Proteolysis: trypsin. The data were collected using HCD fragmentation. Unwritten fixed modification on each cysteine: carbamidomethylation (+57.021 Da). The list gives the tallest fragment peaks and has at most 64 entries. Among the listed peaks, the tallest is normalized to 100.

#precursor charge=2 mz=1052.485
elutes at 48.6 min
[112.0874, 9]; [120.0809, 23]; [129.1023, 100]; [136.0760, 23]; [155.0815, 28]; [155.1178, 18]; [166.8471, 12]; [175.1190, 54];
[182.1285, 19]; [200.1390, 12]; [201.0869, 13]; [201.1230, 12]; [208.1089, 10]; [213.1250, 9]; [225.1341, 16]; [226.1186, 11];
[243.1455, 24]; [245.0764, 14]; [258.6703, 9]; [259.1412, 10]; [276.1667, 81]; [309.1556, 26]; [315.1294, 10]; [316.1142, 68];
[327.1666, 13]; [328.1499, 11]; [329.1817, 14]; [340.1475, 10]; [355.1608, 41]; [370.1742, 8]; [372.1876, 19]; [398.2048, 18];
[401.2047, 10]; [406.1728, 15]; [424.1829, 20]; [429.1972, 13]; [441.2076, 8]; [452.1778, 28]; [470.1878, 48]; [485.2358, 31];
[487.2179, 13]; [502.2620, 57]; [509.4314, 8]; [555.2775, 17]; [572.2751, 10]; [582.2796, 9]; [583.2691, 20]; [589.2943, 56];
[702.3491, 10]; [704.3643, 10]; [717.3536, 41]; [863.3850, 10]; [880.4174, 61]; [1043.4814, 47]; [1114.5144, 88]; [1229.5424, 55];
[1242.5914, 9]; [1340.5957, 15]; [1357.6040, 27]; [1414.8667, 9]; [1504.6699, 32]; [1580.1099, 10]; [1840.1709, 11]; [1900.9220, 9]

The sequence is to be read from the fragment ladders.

The precursor appears at m/z 1052.485 with charge 2+; its neutral mass is 2102.955 Da.

y ladder as read from the C-terminus, with water plus a proton (19.018) as the base:
y1 175.1190: +156.1012 = R
y2 276.1667: +101.0477 = T
y4 502.2620: +226.0953 = a gap consistent with E + P
y5 589.2943: +87.0323 = S
y6 717.3536: +128.0593 = Q
y7 880.4174: +163.0638 = Y
y8 1043.4814: +163.0640 = Y
y9 1114.5144: +71.0330 = A
y10 1229.5424: +115.0280 = D
y11 1357.6040: +128.0616 = Q
y12 1504.6699: +147.0659 = F
From the final y ion to the full peptide (MH+): 599.29 = a stretch that the mass alone does not identify

b-ion ladder, read starting at the N-terminus, from a single proton (1.007):
b2 243.1455: +242.1382 = a gap consistent with E + L/I, or K + N
b3 372.1876: +129.0421 = E
b4 487.2179: +115.0303 = D

b 487.2179 plus y 1504.6699 differs from the neutral mass plus two protons by 113.08 = L/I

So far the sequence reads [242.1382]EDLFQDAYYQS[226.0953]TR, with masses in place of the unread parts. Read L as L or I.

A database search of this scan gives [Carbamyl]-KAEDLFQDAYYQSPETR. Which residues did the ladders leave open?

[Carbamyl]-KA weighs 242.138, for the gap of 242.1382.
PE weighs 226.095, for the gap of 226.0953.
Its calculated mass is 2102.955 Da, and the precursor gives 2102.955.

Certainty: 99%
Explained peaks: 112.0874 = immonium R-NH3; 120.0809 = immonium F; 136.0760 = immonium Y; 175.1190 = y1+; 201.0869 = int AE; 225.1341 = b2-H2O+; 226.1186 = b2-NH3+; 243.1455 = b2+; 245.0764 = int ED; 259.1412 = y2-NH3+; 276.1667 = y2+; 315.1294 = int QDA; 316.1142 = int AED; 328.1499 = int PET; 355.1608 = b3-NH3+; 372.1876 = b3+; 429.1972 = int AEDL; 470.1878 = b4-NH3+; 485.2358 = y4-NH3+; 487.2179 = b4+; 502.2620 = y4+; 583.2691 = b5-NH3+; 589.2943 = y5+; 717.3536 = y6+; 863.3850 = y7-NH3+; 880.4174 = y7+; 1043.4814 = y8+; 1114.5144 = y9+; 1229.5424 = y10+; 1357.6040 = y11+; 1504.6699 = y12+